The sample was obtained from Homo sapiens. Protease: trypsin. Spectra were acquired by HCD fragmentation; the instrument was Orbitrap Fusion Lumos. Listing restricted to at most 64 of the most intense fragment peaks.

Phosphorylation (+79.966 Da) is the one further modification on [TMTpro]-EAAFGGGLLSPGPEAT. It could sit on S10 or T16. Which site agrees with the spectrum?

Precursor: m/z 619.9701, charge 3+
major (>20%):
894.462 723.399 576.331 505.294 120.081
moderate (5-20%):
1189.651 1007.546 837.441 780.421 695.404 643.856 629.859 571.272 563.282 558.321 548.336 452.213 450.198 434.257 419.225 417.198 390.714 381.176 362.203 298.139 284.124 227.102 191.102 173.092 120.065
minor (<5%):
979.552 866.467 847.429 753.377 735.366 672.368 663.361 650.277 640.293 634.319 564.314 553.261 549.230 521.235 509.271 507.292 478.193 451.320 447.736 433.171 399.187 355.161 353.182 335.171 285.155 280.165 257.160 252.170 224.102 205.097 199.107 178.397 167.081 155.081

The location is S10: [TMTpro]-EAAFGGGLLS[Phospho]PGPEAT. S10, not T16, is consistent with y1 at 120.065, y4 at 417.198 and y6 at 571.272.

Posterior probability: 0.99
Peak identities: 576.331 (b3); 894.462 (b7); 120.081 (imm(F)); 505.294 (b2); 723.399 (b4); 1007.546 (b8); 227.102 (internal PE); 120.065 (y1); 298.139 (internal PEA); 571.272 (y6); 434.257 (b1); 417.198 (y4); 780.421 (b5); 837.441 (b6); 381.176 (internal PGPE); 191.102 (y2); 548.336 (a3); 173.092 (y2-H2O); 452.213 (internal PGPEA); 1189.651 (b10-H3PO4); 558.321 (b3-H2O); 284.124 (internal GPE); 695.404 (a4); 753.377 (y8-H3PO4); 199.107 (internal PE-CO); 640.293 (y7-H3PO4); 979.552 (a8); 399.187 (y4-H2O); 553.261 (y6-H2O); 155.081 (internal PG); 866.467 (y9-H3PO4); 285.155 (internal GGGL); 205.097 (internal FG); 355.161 (internal GPEA)